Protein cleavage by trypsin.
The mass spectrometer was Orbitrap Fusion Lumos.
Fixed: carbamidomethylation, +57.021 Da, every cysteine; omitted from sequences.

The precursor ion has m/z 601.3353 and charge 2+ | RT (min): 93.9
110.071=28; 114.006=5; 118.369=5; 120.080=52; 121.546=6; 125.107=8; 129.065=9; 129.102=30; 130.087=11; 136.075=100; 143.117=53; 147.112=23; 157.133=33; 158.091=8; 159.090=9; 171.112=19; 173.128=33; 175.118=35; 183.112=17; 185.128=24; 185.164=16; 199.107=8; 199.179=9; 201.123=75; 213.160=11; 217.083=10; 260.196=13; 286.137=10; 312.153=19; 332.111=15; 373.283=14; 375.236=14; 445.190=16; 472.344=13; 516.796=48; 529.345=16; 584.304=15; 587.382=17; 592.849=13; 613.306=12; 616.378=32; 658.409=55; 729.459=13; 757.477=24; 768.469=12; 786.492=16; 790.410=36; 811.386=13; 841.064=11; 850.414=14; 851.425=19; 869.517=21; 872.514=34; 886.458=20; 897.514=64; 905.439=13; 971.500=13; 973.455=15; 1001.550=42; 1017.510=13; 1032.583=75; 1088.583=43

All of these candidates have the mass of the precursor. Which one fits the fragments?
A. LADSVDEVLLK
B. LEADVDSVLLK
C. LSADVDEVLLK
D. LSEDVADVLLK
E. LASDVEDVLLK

It is D, LSEDVADVLLK. A count of matched b and y ions gives 6 for A, 5 for B, 7 for C, 12 for D and 7 for E.

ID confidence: 99%
Ions assigned: b2 (201.123), y6 (658.409), y10 (1088.583), y9 (1001.550), y8 (872.514), a2 (173.128), y1-H2O (129.102), y7 (757.477), y1 (147.112), b3-H2O (312.153), b2-H2O (183.112), y5 (587.382), b4 (445.190), SED internal (332.111), y3 (373.283), y2 (260.196), b8-H2O (811.386), y4 (472.344), y1-NH3 (130.087), DVA internal (286.137)